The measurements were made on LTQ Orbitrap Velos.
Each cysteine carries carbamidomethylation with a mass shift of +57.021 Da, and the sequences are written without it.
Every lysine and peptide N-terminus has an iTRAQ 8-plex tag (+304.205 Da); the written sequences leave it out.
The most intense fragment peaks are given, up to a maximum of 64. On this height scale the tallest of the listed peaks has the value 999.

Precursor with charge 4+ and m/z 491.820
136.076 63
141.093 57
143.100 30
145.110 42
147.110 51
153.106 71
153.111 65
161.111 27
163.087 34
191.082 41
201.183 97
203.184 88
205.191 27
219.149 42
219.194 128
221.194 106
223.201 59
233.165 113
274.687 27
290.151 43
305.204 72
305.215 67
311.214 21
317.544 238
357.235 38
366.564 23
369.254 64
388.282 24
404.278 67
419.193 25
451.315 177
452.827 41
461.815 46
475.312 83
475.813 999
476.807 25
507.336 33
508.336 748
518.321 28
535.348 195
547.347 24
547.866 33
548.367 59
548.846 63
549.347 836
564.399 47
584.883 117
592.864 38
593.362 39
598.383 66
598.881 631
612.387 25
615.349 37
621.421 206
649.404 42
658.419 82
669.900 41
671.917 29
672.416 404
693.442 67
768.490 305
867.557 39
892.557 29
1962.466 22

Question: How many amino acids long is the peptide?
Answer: It contains 9 residues.

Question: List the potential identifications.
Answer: VNKFVFIGK
Conf.: 99%

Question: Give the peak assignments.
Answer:
mz,ion
305.215,tag ion
311.214,y3++
404.278,b1
451.315,y1
475.813,b3++
508.336,y2
518.321,b2
547.347,int(NK)
549.347,b4++
598.881,b5++
621.421,y3
672.416,b6++
768.490,y4
867.557,y5